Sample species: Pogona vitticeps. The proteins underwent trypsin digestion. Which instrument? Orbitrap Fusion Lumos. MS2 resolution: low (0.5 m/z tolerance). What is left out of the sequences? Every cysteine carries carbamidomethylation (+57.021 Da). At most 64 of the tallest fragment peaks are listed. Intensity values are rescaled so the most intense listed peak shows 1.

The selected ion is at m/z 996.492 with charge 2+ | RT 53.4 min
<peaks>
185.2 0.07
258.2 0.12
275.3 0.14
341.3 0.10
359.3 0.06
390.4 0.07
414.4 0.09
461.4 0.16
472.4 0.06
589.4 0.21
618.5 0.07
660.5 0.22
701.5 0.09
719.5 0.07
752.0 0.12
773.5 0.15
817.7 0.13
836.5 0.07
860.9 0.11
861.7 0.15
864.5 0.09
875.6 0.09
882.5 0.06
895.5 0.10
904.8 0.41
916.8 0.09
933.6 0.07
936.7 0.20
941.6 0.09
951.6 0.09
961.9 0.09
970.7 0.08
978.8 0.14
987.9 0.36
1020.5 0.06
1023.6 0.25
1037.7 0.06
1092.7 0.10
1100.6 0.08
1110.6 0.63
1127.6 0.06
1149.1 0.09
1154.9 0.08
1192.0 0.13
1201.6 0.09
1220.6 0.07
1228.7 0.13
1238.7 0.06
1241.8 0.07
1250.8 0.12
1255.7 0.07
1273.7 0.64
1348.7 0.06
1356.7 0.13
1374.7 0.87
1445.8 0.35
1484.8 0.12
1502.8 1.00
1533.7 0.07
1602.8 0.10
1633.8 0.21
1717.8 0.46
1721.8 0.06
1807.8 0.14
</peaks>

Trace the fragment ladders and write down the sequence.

For precursor m/z 996.492 and charge 2+: neutral mass 1990.969 Da.

For the y series, read from the C-terminus and start from water plus a proton (19.018):
y2 275.3: +256.3 = a gap consistent with K/Q + K/Q
y3 390.4: +115.1 = D
y4 461.4: +71.0 = A
y5 589.4: +128.0 = K/Q
y6 660.5: +71.1 = A
y7 773.5: +113.0 = L/I
y8 936.7: +163.2 = Y
y9 1023.6: +86.9 = S
y10 1110.6: +87.0 = S
y11 1273.7: +163.1 = Y
y12 1374.7: +101.0 = T
y13 1445.8: +71.1 = A
y14 1502.8: +57.0 = G
y15 1633.8: +131.0 = M
y17 1807.8: +174.0 = a gap consistent with S + S
What is left from the last y ion to MH+: 184.2 = a gap that fits A + L/I, or P + S (order open)

b ladder from the N-terminus, baseline proton = 1.007:
b2 185.2: +184.2 = a gap that fits A + L/I, or P + S (order open)
b4 359.3: +174.1 = a gap consistent with S + S
b ion 618.5: +259.2 = a gap that fits C(+57.02) + V, or K/Q + M (order open)
b ion 719.5: +101.0 = T
b ion 882.5: +163.0 = Y
b ion 1602.8: +720.3 = an unassigned stretch
b ion 1717.8: +115.0 = D
MH+ minus water minus the last b ion: 256.2 = a gap consistent with K/Q + K/Q

Result: <gap 184.2><gap 174.1>MGATYSSYLA(K/Q)AD<gap 256.3>, incomplete where a mass is shown. L = Leu or Ile.

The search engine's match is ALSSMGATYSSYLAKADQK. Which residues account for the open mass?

184.2 Da is AL, whose residues add up to 184.121.
174.1 Da is SS, whose residues add up to 174.064.
256.3 Da is QK, whose residues add up to 256.154.
Whole peptide: calculated 1990.967 Da, measured 1990.969.

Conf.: firm
Marked peaks: 185.2: b(2), 258.2: y(2)-NH3, 275.3: y(2), 341.3: b(4)-H2O, 359.3: b(4), 390.4: y(3), 461.4: y(4), 472.4: b(5)-H2O, 589.4: y(5), 618.5: b(7), 660.5: y(6), 701.5: b(8)-H2O, 719.5: b(8), 752.0: y(14)++, 773.5: y(7), 817.7: y(15)++, 860.9: y(16)++, 864.5: b(9)-H2O, 882.5: b(9), 895.5: y(17)-H2O++, 904.8: y(17)++, 936.7: y(8), 987.9: prec-H2O++, 1023.6: y(9), 1092.7: y(10)-H2O, 1110.6: y(10), 1201.6: b(12)-H2O, 1255.7: y(11)-H2O, 1273.7: y(11), 1356.7: y(12)-H2O, 1374.7: y(12), 1445.8: y(13), 1484.8: y(14)-H2O, 1502.8: y(14), 1602.8: b(16), 1633.8: y(15), 1717.8: b(17), 1807.8: y(17)